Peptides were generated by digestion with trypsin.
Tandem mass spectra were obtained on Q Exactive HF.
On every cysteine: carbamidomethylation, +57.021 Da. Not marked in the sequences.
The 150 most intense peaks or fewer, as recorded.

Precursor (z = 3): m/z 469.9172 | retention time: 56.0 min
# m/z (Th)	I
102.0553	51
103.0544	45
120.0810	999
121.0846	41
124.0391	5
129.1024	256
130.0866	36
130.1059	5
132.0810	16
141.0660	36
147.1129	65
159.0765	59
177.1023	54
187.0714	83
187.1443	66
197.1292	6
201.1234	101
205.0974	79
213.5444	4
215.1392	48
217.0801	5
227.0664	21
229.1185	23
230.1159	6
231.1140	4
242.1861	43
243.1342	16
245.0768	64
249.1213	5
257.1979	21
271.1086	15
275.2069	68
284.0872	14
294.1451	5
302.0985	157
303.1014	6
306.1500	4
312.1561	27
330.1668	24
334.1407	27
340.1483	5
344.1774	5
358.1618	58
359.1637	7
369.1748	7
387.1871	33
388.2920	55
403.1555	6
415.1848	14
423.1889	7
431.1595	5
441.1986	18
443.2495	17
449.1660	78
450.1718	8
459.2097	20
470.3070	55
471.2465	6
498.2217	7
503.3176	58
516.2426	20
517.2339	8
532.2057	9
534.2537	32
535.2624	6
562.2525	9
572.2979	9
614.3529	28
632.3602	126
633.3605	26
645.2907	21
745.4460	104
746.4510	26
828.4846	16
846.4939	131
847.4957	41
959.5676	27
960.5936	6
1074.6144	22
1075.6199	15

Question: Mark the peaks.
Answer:
- 102.0553: Imm-E
- 120.0810: Imm-F
- 121.0846: Imm-F M+1
- 129.1024: y1-H2O
- 130.0866: y1-NH3
- 130.1059: y1-H2O M+1
- 147.1129: y1
- 159.0765: GE-CO internal
- 177.1023: a2
- 187.0714: GE internal
- 187.1443: IT-CO internal
- 197.1292: IT-H2O internal
- 201.1234: DI-CO internal
- 205.0974: b2
- 215.1392: IT internal
- 217.0801: ED-CO internal
- 227.0664: ED-H2O internal
- 229.1185: DI internal
- 242.1861: LK internal
- 243.1342: LE internal
- 245.0768: ED internal
- 257.1979: y2-H2O
- 275.2069: y2
- 284.0872: GED-H2O internal
- 302.0985: GED internal
- 303.1014: GED internal M+1
- 306.1500: a3
- 312.1561: DIT-H2O internal
- 330.1668: DIT internal
- 334.1407: b3
- 340.1483: EDI-H2O internal
- 358.1618: EDI internal
- 359.1637: EDI internal M+1
- 388.2920: y3
- 415.1848: GEDI internal
- 431.1595: b4-H2O
- 443.2495: DITL internal
- 449.1660: b4
- 450.1718: b4 M+1
- 459.2097: EDIT internal
- 471.2465: LEDL internal
- 503.3176: y4
- 534.2537: a5
- 562.2525: b5
- 614.3529: y5-H2O
- 632.3602: y5
- 633.3605: y5 M+1
- 645.2907: b6-H2O
- 745.4460: y6
- 746.4510: y6 M+1
- 828.4846: y7-H2O
- 846.4939: y7
- 847.4957: y7 M+1
- 959.5676: y8
- 1074.6144: y9
- 1075.6199: y9 M+1

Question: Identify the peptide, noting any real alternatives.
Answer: FGEDITLEDLKK - firm